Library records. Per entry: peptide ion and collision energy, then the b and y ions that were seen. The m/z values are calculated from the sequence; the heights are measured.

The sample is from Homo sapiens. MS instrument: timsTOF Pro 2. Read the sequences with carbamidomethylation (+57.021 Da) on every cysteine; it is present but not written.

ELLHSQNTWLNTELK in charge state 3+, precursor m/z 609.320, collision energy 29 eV
260.20=0.243 <y2+>
356.22=0.092 <b3+>
359.21=0.243 <y6++>
389.24=0.175 <y3+>
411.71=0.167 <b7++>
452.25=0.163 <y7++>
462.23=0.207 <b8++>
490.29=0.175 <y4+>
493.28=0.207 <b4+>
502.77=0.179 <y8++>
555.27=0.251 <b9++>
580.31=0.371 <b5+>
604.33=0.622 <y5+>
611.81=0.100 <b10++>
708.37=0.255 <b6+>
717.41=1.000 <y6+>
783.88=0.104 <b13++>
792.41=0.251 <y13++>
822.41=0.143 <b7+>
840.42=0.195 <b14++>
848.95=0.171 <y14++>
903.49=0.219 <y7+>
923.46=0.311 <b8+>
1004.54=0.088 <y8+>
1109.54=0.048 <b9+>
1118.58=0.147 <y9+>

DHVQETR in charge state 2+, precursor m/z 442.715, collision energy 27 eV
253.09=0.553 <b2+>
276.17=0.208 <y2+>
352.16=0.482 <b3+>
405.21=0.296 <y3+>
480.22=0.239 <b4+>
533.27=0.792 <y4+>
609.26=0.049 <b5+>
632.34=1.000 <y5+>
769.40=0.049 <y6+>

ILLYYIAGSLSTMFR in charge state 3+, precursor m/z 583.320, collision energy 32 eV
227.18=1.000 <b2+>
322.19=0.390 <y2+>
453.23=0.169 <y3+>
503.32=0.143 <b4+>
554.28=0.260 <y4+>
641.31=0.286 <y5+>
666.39=0.260 <b5+>
754.39=0.299 <y6+>
898.45=0.649 <y8+>
969.48=0.273 <y9+>